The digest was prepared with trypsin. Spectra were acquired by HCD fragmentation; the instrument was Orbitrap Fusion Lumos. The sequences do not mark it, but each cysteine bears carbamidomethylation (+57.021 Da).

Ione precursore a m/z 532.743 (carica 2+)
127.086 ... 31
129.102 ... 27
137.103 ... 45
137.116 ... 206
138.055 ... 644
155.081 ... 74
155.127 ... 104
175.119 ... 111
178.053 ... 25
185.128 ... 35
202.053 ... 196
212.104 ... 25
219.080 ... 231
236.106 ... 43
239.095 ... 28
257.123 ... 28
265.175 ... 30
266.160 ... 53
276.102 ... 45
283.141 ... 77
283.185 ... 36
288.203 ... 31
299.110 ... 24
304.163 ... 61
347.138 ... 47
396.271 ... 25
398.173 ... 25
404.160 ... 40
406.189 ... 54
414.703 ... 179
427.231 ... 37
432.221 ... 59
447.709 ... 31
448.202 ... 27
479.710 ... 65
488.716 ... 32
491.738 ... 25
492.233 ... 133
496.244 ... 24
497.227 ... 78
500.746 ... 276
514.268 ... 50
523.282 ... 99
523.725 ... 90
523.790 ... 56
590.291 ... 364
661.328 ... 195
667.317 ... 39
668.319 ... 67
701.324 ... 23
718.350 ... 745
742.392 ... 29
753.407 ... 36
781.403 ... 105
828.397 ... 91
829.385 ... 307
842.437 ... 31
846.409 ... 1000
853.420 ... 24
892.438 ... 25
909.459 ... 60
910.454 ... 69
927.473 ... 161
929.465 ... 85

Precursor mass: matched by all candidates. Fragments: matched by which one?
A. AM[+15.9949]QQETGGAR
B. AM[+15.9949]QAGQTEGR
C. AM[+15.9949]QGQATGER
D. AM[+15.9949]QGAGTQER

Candidate D.

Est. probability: 99%
Labelled peaks:
| m/z | ion |
|---|---|
| 155.081 | b(2)-CH4SO |
| 175.119 | y(1) |
| 219.080 | b(2) |
| 257.123 | int. QGA |
| 276.102 | int. M[+15.9949]Q |
| 283.141 | b(3)-CH4SO |
| 304.163 | y(2) |
| 347.138 | b(3) |
| 404.160 | b(4) |
| 414.703 | y(8)-H2O 2+ |
| 432.221 | y(3) |
| 488.716 | y(9)-NH3 2+ |
| 497.227 | y(9) 2+ |
| 500.746 | precursor-CH4SO 2+ |
| 590.291 | y(5) |
| 661.328 | y(6) |
| 701.324 | y(7)-NH3 |
| 718.350 | y(7) |
| 828.397 | y(8)-H2O |
| 829.385 | y(8)-NH3 |
| 846.409 | y(8) |